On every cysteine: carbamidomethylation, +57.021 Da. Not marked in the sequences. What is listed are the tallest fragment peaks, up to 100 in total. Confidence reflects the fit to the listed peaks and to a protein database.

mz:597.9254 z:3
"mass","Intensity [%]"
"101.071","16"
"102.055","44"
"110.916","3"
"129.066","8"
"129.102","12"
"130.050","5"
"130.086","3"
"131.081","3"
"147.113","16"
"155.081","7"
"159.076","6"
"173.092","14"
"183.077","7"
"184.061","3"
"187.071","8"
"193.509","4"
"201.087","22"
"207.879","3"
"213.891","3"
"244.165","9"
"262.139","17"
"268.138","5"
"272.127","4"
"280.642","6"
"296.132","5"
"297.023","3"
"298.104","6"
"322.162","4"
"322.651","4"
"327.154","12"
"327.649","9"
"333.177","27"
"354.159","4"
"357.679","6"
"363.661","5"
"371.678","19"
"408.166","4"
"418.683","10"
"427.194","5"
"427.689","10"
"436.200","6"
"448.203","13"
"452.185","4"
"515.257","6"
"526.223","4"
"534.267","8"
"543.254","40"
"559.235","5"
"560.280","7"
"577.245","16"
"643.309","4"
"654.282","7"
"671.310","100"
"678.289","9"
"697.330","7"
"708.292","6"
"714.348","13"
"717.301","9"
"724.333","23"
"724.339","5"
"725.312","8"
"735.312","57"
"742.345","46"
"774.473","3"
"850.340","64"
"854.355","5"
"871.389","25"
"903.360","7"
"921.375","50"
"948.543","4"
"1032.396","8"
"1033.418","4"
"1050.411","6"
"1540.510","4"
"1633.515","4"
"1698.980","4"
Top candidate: QREEQAEADGTEDADK
How sure: 99%
Alternative assignments: -
Modified residues: none; Calculated mass: 1790.7555 Da; Mass error: -0.6 ppm; Intensity explained: 80%; Cleavages seen: 12 of 15; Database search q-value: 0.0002; Measured neutral mass: 1790.754 Da
Ion assignments: 101.07 is a(1)+ | 102.06 is immonium E | 129.10 is y(1)-H2O+ | 130.09 is y(1)-NH3+ | 131.08 is internal GT-CO | 147.11 is y(1)+ | 159.08 is internal GT | 173.09 is internal AE-CO | 183.08 is internal AE-H2O | 187.07 is internal AD | 201.09 is internal AE | 262.14 is y(2)+ | 268.14 is b(2)-NH3+ | 272.13 is b(4)++ | 327.15 is b(5)-H2O++ | 327.65 is b(5)-NH3++ | 333.18 is y(3)+ | 371.68 is b(6)++ | 427.19 is b(7)-H2O++ | 427.69 is b(7)-NH3++ | 436.20 is b(7)++ | 448.20 is y(4)+ | 452.19 is y(9)-H2O++ | 515.26 is a(4)+ | 526.22 is b(4)-NH3+ | 543.25 is b(4)+ | 559.24 is y(5)-H2O+ | 577.25 is y(5)+ | 654.28 is b(5)-NH3+ | 671.31 is b(5)+ | 678.29 is y(6)+ | 714.35 is a(6)+ | 717.30 is y(7)-H2O+ | 724.34 is b(6)-H2O+ | 725.31 is b(6)-NH3+ | 735.31 is y(7)+ | 742.35 is b(6)+ | 850.34 is y(8)+ | 854.36 is b(7)-NH3+ | 871.39 is b(7)+ | 903.36 is y(9)-H2O+ | 921.38 is y(9)+ | 1050.41 is y(10)+

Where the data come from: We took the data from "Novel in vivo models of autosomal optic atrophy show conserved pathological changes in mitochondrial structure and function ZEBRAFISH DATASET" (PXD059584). Organism(s): Danio rerio. The study tests how loss of Opa1, the gene behind autosomal optic atrophy, affects mitochondrial proteins in vivo, using zebrafish opa1 crispant larvae. Heads of opa1 crispant and buffer-injected control larvae at about 123 hours post fertilisation were compared by label-free proteomics. Sample details: material: larval heads. Peptides were produced with trypsin as the protease. Tandem mass spectra were obtained on Q Exactive. Processing: isotope clusters collapsed and converted to charge 1; other peaks left as measured.